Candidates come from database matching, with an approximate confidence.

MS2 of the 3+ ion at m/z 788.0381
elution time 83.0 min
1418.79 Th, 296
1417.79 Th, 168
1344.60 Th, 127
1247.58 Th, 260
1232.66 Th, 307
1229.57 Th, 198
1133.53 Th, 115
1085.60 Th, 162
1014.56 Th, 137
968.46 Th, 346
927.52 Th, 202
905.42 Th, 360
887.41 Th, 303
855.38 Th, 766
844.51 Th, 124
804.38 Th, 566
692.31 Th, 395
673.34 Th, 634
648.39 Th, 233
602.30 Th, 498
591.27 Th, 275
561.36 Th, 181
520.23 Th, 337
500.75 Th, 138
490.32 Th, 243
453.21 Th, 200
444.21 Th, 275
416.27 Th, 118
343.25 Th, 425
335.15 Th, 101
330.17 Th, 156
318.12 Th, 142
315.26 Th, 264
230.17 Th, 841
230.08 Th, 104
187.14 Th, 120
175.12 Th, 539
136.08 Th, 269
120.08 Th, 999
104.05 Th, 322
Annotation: {"y_1": 175.12, "y_2": 335.15, "y_4": 520.23, "y_5": 591.27, "y_6": 692.31, "y_7": 855.38, "y_8": 968.46, "y_11": 1229.57, "y_12": 1344.60, "b_4": 602.30, "b_5": 673.34, "b_6": 804.38, "b_7": 905.42, "b_9": 1133.53, "b_11": 1247.58, "y_2-NH3": 318.12, "b_7-H2O": 887.41, "DGG internal": 230.08, "TLD internal": 330.17, "imm. M": 104.05, "imm. F": 120.08, "imm. Y": 136.08, "intact tag": 230.17}
Candidate peptides:
1. [+229.1629]-GEADAMTLDGGFIYTAGQC[+57.0215]R (0.99)
Mods: a TMT 6/10/11-plex tag on the N-terminus and carbamidomethylation on C19; Formula: C97[13C]4H157N26[15N]O34S2; Error: -0.3 ppm; Explained intensity: 71%; Cleavages seen: 14 of 19; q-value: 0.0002; Measured neutral mass: 2361.092 Da; Order taken from the database: G1-D4, G17-Q18
Likely also present: [+229.1629]-LFASPVVSELQR, charge 2, m/z 787.96; its peaks: b_2 490.32, b_3 561.36, b_4 648.39, b_6 844.51, y_8 927.52, y_9 1014.56, y_10 1085.60, y_11 1232.66

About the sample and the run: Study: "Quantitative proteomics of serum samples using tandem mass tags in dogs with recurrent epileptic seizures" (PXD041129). Sample source (organism): Canis lupus. Sample conditions: material: serum. The proteins were cleaved with trypsin. The mass spectrometer used for acquisition was Q Exactive.